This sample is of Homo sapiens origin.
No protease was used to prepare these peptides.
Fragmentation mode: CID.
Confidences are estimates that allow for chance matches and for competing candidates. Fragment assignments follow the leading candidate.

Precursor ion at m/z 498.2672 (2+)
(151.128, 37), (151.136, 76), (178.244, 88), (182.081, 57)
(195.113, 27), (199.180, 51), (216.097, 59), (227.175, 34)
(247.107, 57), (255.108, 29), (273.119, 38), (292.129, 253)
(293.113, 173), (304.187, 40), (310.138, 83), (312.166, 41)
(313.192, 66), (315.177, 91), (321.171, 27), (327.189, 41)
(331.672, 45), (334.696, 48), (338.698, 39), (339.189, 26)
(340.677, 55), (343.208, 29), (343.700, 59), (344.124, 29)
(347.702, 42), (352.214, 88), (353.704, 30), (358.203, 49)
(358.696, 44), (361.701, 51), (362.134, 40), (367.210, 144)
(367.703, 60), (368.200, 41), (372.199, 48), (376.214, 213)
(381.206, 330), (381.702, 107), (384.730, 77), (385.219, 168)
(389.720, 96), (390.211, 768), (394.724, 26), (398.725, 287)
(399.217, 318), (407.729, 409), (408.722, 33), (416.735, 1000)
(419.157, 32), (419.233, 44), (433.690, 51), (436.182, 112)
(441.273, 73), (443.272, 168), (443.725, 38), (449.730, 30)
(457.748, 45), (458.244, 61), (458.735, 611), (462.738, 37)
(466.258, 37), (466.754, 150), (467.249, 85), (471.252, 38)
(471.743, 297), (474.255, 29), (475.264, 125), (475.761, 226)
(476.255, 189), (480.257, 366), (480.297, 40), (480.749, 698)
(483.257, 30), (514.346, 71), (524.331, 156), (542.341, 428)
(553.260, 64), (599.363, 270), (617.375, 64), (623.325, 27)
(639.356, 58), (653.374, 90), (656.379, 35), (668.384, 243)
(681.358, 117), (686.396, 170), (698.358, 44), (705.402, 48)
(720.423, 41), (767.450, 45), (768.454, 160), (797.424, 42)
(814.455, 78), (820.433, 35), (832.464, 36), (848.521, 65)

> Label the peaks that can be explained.
182.081 is y1 +Y, 310.138 is y2 +Q, 553.260 is y5 +VGS, 681.358 is y6 +K, 419.233 is y7++ +R, 315.177 is b3 +GTR, 443.272 is b4 +K, 542.341 is b5 +V, 599.363 is b6 +G, 686.396 is b7 +S, 343.700 is b7++, 814.455 is b8 +Q, 407.729 is b8++, 292.129 is y2-H2O, 293.113 is y2-NH3, 436.182 is y4-H2O, 820.433 is y7-NH3, 524.331 is b5-H2O, 668.384 is b7-H2O, 334.696 is b7-H2O++, 797.424 is b8-NH3, 398.725 is b8-H2O++, 399.217 is b8-NH3++, 514.346 is a5, 255.108 is GSQ-H2O internal, 273.119 is GSQ internal

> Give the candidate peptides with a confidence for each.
{"GTRKVGSQY": "99%"}

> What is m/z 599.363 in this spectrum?
m/z 599.363 = b6; the first 6 residues (GTRKVG), charge 1+.

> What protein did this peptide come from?
Complement factor B (CFB, P00751), residues 173 to 181.

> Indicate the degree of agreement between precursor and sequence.
Referenced to the computed m/z of 498.2671, the error is +0.3 ppm.

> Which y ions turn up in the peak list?
y1, y2, y5, y6 and y7.